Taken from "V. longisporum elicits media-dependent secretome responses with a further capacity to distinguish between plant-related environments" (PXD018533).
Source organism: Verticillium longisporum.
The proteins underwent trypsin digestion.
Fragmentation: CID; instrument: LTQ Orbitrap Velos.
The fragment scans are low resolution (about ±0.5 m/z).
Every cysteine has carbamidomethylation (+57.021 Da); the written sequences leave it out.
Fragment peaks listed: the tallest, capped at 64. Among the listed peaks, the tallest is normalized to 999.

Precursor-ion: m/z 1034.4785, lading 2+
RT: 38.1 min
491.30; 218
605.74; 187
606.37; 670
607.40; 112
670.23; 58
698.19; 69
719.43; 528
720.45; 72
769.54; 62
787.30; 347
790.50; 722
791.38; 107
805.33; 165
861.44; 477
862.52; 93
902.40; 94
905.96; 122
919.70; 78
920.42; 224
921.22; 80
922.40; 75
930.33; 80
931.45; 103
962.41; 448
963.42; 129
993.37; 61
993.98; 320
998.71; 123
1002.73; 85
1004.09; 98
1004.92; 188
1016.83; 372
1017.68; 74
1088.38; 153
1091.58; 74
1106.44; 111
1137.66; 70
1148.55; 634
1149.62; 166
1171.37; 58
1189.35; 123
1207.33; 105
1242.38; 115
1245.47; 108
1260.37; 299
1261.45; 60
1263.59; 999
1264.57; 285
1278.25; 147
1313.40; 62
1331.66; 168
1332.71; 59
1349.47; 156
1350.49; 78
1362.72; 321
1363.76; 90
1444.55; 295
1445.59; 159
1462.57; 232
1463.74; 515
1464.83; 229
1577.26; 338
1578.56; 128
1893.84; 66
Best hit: ASVSM(+15.99)ITVDGETAALDSDNR
Confidence: high
Explained intensity: 67%
Bond coverage: 13 of 19
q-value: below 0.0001
Precursor neutral mass: 2066.942 Da
Stretches of unproven order: A1-V3, S4-I6, S17-N19
Assigned peaks: y4 at 491.30; y5 at 606.37; y5+i at 607.40; y6 at 719.43; y6+i at 720.45; b8-H2O at 787.30; y7 at 790.50; y7+i at 791.38; b8 at 805.33; y8 at 861.44; y8+i at 862.52; b9-H2O at 902.40; y17^2 at 905.96; b9 at 920.42; y9 at 962.41; y9+i at 963.42; y10 at 1091.58; b11 at 1106.44; y11 at 1148.55; y11+i at 1149.62; y12 at 1263.59; y12+i at 1264.57; b14-H2O at 1331.66; b14-H2O+i at 1332.71; b14 at 1349.47; b14+i at 1350.49; y13 at 1362.72; y13+i at 1363.76; b15 at 1462.57; y14 at 1463.74; y14+i at 1464.83; b19 at 1893.84